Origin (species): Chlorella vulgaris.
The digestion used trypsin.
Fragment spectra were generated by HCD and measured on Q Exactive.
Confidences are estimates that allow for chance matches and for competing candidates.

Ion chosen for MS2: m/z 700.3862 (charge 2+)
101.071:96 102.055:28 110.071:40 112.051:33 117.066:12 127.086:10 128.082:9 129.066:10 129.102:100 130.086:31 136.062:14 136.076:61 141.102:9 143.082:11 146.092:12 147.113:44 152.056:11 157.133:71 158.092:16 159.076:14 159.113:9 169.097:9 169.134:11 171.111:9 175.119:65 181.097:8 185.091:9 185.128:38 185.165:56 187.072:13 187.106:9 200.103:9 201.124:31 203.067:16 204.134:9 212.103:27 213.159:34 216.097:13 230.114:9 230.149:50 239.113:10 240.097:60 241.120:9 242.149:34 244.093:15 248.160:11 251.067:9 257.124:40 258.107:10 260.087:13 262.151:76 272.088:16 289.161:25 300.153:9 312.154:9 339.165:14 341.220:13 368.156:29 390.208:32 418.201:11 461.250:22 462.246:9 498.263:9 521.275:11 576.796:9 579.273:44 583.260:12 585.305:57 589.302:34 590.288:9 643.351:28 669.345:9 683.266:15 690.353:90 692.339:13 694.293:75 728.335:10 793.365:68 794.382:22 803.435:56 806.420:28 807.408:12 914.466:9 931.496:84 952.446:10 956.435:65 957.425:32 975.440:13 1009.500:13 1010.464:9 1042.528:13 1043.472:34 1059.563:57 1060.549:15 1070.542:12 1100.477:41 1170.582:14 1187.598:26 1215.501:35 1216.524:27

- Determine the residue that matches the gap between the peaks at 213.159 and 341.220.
  Delta = 128.061; match: glutamine (Q) (residue mass 128.059).

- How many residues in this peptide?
  Number of residues: 13.

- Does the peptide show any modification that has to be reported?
  Modifications to report: none.

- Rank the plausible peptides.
  VLQQQLTQATGGR 99%

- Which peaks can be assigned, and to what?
  y1	175.12
y3	289.16
y4	390.21
y5	461.25
y6	589.30
y7	690.35
y8	803.44
y9	931.50
y10	1059.56
y11	1187.60
b2	213.16
b3	341.22
y1-NH3	158.09
y9-NH3	914.47
y10-NH3	1042.53
y10-H2O^2	521.28
y11-NH3	1170.58
y11-H2O^2	585.31
a2	185.17
int ATG-H2O	212.10
int TGG	216.10
int ATG	230.11
int LQQQ	498.26
immonium Q	101.07
Likely interfering peptide: LADGSYVDTTDSR, 2+, precursor 700.32. Ions: b2 185.13, y2 262.15, b3 300.15, y5 579.27, y7 793.37, y8 956.44, y10 1100.48